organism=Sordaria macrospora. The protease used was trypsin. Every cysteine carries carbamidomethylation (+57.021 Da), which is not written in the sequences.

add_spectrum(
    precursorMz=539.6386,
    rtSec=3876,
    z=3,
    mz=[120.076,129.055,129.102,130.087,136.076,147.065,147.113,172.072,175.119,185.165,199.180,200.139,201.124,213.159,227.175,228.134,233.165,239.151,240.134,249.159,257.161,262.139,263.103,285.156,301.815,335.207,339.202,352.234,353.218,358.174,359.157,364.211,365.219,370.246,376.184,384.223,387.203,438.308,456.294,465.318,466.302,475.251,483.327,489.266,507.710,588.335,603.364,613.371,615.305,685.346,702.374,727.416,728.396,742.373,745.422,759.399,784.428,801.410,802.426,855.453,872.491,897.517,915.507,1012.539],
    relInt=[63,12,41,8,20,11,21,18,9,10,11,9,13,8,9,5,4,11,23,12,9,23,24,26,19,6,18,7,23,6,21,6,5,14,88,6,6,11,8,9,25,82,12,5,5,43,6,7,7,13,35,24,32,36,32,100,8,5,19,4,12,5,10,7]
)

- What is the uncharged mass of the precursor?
  1615.894 Da, i.e. (m/z − 1.00728) × 3.

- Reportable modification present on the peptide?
  No, there is none to report.

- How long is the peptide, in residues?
  The peptide has 14 residues.

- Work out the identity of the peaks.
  {"y1 +K": 147.113, "y2 +D": 262.139, "y3 +N": 376.184, "y4 +V": 475.251, "y5 +L": 588.335, "y6 +N": 702.374, "y7 +G": 759.399, "y8 +L": 872.491, "b2 +QK": 257.161, "b3 +I": 370.246, "b4 +I": 483.327, "b6 +FD": 745.422, "y1-H2O": 129.102, "y1-NH3": 130.087, "y3-H2O": 358.174, "y3-NH3": 359.157, "y6-NH3": 685.346, "y7-NH3": 742.373, "y8-NH3": 855.453, "b2-H2O": 239.151, "b2-NH3": 240.134, "b3-H2O": 352.234, "b3-NH3": 353.218, "b4-H2O": 465.318, "b4-NH3": 466.302, "b4-H2O^2+": 233.165, "b5-NH3": 613.371, "b6-H2O": 727.416, "b6-NH3": 728.396, "b6-H2O^2+": 364.211, "b8-H2O": 897.517, "b9-NH3": 1012.539, "internal GN": 172.072, "internal LV-CO": 185.165, "internal II-CO": 199.180, "internal NL-CO": 200.139, "internal LV": 213.159, "internal II": 227.175, "internal NL": 228.134, "internal FD": 263.103, "internal LGN": 285.156, "internal GNLV": 384.223}

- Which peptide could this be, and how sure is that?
  QKIIFDLGNLVNDK - near certain

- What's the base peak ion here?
  m/z 759.399 corresponds to y7, i.e. the last 7 residues (GNLVNDK), charge 1+.

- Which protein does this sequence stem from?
  Peptide N-acetyl-beta-D-glucosaminyl asparaginase amidase A N-terminal domain-containing protein (SMACR_08359, A0A8S8ZKQ0), residues 284 to 297.

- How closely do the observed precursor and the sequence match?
  The calculated value is m/z 539.6384, and the resulting error is +0.4 ppm.